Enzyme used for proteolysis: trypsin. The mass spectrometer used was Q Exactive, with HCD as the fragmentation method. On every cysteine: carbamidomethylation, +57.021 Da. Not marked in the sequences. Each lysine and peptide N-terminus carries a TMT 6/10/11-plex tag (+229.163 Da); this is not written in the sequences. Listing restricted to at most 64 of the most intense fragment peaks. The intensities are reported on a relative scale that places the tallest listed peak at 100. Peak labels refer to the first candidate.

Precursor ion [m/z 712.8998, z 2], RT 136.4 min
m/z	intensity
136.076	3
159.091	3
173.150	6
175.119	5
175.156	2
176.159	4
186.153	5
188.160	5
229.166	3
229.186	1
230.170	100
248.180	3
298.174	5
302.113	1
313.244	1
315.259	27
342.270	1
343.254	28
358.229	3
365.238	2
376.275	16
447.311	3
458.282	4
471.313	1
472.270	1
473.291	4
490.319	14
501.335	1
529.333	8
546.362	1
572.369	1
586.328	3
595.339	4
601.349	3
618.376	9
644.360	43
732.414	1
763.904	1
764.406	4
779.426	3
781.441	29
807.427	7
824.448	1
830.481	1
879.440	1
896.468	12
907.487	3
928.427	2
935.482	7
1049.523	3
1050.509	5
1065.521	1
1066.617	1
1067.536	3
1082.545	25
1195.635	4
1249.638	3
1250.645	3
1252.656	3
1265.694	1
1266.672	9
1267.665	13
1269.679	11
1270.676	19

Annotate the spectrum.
[(376.275, "y(1)"), (490.319, "y(2)"), (618.376, "y(3)"), (781.441, "y(4)"), (896.468, "y(5)"), (1082.545, "y(6)"), (343.254, "b(1)"), (529.333, "b(2)"), (644.360, "b(3)"), (807.427, "b(4)"), (935.482, "b(5)"), (1049.523, "b(6)"), (473.291, "y(2)-NH3"), (601.349, "y(3)-NH3"), (764.406, "y(4)-NH3"), (879.440, "y(5)-NH3"), (1065.521, "y(6)-NH3"), (315.259, "a(1)"), (501.335, "a(2)"), (779.426, "a(4)"), (907.487, "a(5)"), (302.113, "int. WD"), (136.076, "Y immonium"), (159.091, "W immonium"), (230.170, "whole tag")]

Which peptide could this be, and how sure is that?
IWDYQNK, probability 99%

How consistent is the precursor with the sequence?
By calculation the m/z is 712.9005, which means an error of -1.1 ppm.

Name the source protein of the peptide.
Coatomer subunit beta' (COPB2, P35606), residues 213 to 219.

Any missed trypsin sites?
Zero.